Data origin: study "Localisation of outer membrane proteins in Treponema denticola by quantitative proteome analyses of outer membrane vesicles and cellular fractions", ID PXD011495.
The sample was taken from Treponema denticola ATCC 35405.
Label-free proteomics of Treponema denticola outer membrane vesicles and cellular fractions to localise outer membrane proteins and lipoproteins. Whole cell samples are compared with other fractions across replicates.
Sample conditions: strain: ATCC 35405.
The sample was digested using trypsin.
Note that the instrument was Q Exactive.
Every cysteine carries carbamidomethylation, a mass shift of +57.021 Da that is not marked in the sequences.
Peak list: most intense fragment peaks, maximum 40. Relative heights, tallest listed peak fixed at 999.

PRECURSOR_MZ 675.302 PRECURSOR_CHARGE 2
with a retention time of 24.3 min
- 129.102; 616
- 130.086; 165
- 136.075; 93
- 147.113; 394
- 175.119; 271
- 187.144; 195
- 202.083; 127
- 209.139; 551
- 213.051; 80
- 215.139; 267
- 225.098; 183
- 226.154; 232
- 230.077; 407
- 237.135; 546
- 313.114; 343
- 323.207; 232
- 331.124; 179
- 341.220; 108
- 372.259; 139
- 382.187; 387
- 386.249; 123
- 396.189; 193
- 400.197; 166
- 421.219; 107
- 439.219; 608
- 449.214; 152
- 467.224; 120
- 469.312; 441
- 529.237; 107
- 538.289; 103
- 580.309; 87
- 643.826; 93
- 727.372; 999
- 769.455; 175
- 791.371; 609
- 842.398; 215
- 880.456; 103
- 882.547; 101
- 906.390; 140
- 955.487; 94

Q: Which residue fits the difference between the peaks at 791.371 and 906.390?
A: It works out to 115.019, which fits aspartate (D) (residue mass 115.027).

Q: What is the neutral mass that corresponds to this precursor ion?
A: The m/z less the proton mass (1.00728), all multiplied by 2, is 1348.589 Da.

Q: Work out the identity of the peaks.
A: y1 (175.119), a2 (202.083), b2-NH3 (213.051), b2 (230.077), b3-H2O (313.114), b3 (331.124), y3-CH4SO (386.249), y6++ (396.189), y6-CH4SO (727.372), y6 (791.371), y7-CH4SO (842.398), y7 (906.390), y8-CH4SO (955.487)

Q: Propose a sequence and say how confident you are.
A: NDTIDPEDM(ox)KR
Estimated confidence: near certain

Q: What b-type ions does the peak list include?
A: b2 and b3.

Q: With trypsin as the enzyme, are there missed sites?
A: 1 missed: after K10.

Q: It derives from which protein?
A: DNA ligase (ligA, Q73MH0), residues 276 to 286.